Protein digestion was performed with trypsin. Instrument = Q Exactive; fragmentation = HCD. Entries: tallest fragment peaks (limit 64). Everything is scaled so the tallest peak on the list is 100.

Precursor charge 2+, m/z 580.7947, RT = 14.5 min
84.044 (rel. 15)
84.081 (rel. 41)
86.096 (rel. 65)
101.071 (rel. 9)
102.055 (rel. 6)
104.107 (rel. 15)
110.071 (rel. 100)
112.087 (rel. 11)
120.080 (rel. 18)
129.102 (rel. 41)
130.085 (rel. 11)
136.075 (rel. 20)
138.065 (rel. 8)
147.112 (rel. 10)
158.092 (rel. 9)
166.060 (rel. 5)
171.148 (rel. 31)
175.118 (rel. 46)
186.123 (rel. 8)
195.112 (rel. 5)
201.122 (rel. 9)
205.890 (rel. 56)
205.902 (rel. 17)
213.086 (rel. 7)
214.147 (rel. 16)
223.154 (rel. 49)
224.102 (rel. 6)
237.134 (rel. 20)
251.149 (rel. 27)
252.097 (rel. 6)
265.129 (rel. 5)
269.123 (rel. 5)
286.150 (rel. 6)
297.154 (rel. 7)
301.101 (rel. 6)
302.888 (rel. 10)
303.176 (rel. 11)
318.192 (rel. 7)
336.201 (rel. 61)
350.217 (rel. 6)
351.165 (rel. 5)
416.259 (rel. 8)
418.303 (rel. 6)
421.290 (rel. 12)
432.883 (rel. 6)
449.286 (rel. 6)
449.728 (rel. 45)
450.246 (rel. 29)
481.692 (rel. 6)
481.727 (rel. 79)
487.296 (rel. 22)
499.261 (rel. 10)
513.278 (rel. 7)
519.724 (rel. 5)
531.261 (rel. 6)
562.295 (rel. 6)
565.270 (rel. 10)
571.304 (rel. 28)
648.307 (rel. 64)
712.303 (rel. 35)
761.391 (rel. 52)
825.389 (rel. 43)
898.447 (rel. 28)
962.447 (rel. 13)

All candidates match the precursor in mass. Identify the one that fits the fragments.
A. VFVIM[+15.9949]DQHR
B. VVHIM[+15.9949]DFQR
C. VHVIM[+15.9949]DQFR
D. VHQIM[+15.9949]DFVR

B fits best. Series b and y, matched ions: 2 for A, 11 for B, 9 for C and 3 for D.

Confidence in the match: 99%
Explained peaks: 84.044 (immonium Q-NH3); 86.096 (immonium L/I); 101.071 (immonium Q); 110.071 (immonium H); 112.087 (immonium R-NH3); 120.080 (immonium F); 158.092 (y1-NH3); 171.148 (a2); 175.118 (y1); 223.154 (internal-HI-CO); 237.134 (internal-VH); 251.149 (internal-HI); 286.150 (y2-NH3); 303.176 (y2); 318.192 (b3-H2O); 336.201 (b3); 350.217 (internal-VHI); 421.290 (a4); 449.286 (b4); 449.728 (y7-CH4SO²⁺); 450.246 (y3); 481.727 (y7²⁺); 499.261 (y8-CH4SO²⁺); 531.261 (y8²⁺); 565.270 (y4); 648.307 (y5-CH4SO); 712.303 (y5); 761.391 (y6-CH4SO); 825.389 (y6); 898.447 (y7-CH4SO); 962.447 (y7)